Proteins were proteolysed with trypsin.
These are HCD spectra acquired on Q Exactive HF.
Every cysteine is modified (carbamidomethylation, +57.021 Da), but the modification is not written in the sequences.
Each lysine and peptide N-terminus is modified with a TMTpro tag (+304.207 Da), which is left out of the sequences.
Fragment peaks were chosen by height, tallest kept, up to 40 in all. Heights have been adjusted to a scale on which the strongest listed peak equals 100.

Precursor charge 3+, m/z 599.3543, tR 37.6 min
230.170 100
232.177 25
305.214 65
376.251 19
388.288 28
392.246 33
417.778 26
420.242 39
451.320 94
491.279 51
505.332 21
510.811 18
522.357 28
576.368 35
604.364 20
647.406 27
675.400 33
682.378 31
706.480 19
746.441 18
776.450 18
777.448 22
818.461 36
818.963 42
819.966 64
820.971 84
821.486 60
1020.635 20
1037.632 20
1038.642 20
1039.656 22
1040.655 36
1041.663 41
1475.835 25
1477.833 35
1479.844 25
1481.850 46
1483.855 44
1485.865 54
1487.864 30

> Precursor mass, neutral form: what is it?
That works out to 1795.041 Da: (m/z − 1.00728) × 3.

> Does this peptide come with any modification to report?
No, nothing to report.

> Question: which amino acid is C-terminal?
Lysine, symbol K.

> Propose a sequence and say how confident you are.
SLAAEGEAGVRK, 0.99

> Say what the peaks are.
  305.214 intact tag
  392.246 b1
  417.778 y5²⁺
  451.320 y1
  505.332 b2
  510.811 y7²⁺
  576.368 b3
  647.406 b4
  776.450 b5

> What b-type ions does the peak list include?
b1, b2, b3, b4 and b5.